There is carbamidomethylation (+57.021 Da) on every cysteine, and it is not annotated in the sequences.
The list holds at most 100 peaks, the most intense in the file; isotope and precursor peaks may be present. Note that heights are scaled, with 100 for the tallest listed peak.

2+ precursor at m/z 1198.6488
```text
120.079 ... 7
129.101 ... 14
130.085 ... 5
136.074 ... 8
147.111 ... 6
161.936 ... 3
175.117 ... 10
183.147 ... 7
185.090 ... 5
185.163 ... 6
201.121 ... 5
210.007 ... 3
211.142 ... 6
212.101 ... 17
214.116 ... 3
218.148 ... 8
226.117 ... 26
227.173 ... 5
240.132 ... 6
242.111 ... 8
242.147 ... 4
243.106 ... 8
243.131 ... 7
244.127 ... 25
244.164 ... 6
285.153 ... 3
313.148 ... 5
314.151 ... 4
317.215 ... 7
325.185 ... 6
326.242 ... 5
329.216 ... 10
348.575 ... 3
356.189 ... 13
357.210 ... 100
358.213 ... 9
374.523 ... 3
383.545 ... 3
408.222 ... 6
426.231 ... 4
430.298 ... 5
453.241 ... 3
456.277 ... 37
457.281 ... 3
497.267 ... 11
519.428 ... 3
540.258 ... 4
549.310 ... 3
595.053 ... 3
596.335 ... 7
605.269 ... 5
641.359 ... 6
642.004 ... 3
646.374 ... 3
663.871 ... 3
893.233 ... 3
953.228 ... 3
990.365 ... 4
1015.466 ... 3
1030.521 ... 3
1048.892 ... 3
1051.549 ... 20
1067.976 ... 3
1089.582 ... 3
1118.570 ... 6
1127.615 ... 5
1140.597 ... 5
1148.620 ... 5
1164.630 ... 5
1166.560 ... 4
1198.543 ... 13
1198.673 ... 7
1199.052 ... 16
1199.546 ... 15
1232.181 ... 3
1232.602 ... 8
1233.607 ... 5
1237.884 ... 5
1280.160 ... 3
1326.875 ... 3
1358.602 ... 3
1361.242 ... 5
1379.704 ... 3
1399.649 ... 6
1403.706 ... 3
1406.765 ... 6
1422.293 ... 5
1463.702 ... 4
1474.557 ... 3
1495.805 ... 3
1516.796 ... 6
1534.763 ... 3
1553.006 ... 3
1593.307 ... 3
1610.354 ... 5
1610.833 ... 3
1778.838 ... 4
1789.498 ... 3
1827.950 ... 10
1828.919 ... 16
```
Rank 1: [Carbamyl]-SLLVIPNTLAVNAAQDSTDLVAK
ID confidence: good
Also possible: none found
Molecular formula: C104H178N28O36
Theoretical neutral mass: 2395.2959 Da
Matched intensity: 45%
Backbone bonds with an ion: 9 of 22
Taxon: Homo sapiens
Observed mass: 2395.283 Da
Stretches of unproven order: S1-L2, I5-V11, N12-S17, T18-D19
Peak assignments: {"129.101": "y1-H2O", "130.085": "y1-NH3", "147.111": "y1", "201.121": "y2-NH3", "218.148": "y2", "226.117": "b2-H2O", "244.127": "b2", "285.153": "int AVN", "313.148": "int PNT", "317.215": "y3", "325.185": "int IPN", "326.242": "int LLV", "329.216": "a3", "356.189": "int AVNA", "357.210": "b3", "358.213": "b3 13C", "426.231": "int IPNT", "430.298": "y4", "456.277": "b4", "457.281": "b4 13C", "497.267": "int PNTLA", "596.335": "int PNTLAV", "646.374": "y6", "1232.602": "y12", "1233.607": "y12 13C"}

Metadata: The sample under study is from Homo sapiens. The sample: clinical group: histologically normal; time: fetal; material: ovary; extract: basic reversed-phase peptide fractionation; method: basic reversed-phase fractionation, LTQ Orbitrap Elite; fraction: 02. Digestion of the proteins employed trypsin. Method used for fragmentation: HCD.